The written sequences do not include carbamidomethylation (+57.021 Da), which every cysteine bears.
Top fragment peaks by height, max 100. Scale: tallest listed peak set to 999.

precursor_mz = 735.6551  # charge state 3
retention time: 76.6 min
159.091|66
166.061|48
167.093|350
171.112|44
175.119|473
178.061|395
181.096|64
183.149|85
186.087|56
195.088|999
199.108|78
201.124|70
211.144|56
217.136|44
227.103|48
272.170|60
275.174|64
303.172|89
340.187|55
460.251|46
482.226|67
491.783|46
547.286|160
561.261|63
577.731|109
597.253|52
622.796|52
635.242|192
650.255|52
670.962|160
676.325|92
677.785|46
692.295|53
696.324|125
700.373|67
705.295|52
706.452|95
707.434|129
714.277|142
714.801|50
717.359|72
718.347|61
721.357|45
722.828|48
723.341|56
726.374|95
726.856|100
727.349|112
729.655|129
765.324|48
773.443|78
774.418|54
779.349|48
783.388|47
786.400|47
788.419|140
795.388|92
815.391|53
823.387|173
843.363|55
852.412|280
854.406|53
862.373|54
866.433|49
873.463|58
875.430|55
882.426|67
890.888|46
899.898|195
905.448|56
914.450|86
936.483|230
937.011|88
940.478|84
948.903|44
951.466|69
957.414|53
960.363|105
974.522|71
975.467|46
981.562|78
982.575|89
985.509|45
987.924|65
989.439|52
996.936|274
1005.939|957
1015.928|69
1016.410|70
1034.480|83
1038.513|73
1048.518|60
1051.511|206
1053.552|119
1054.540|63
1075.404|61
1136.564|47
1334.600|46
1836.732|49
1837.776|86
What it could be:
1. GHPDLQGQPADDIFESIGDR and a calcium ion in place of two protons (+37.947 Da), position not fixed by the fragments - 90%
From protein: Protein ERGIC-53 (Lman1, Q9D0F3) | Residues: 318-337 | Protein's organism: Mus musculus
Assigned peaks: 167.093 a2 | 171.112 int(IG) | 175.119 y1 | 186.087 int(QG) | 195.088 b2 | 201.124 int(SI) | 460.251 y4 | 547.286 y5 | 577.731 b11(2+) | 635.242 b12(2+) | 670.962 y18(3+) | 676.325 y6 | 677.785 y12-18(2+) | 729.655 precursor-18(3+) | 765.324 b14(2+) | 815.391 b8-18 | 823.387 y7 | 843.363 y15(2+) | 890.888 y16-18(2+) | 899.898 y16(2+) | 936.483 y8 | 948.903 y17-17(2+) | 957.414 y17(2+) | 996.936 y18-18(2+) | 1005.939 y18(2+) | 1015.928 b19(2+) | 1034.480 y9-17 | 1051.511 y9

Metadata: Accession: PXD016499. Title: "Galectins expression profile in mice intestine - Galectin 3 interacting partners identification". The sample is from Mus musculus. Recorded for this sample: strain: C57BL/6; material: jejunum enterocytes. Cleavage enzyme: trypsin. Spectra were acquired by HCD fragmentation.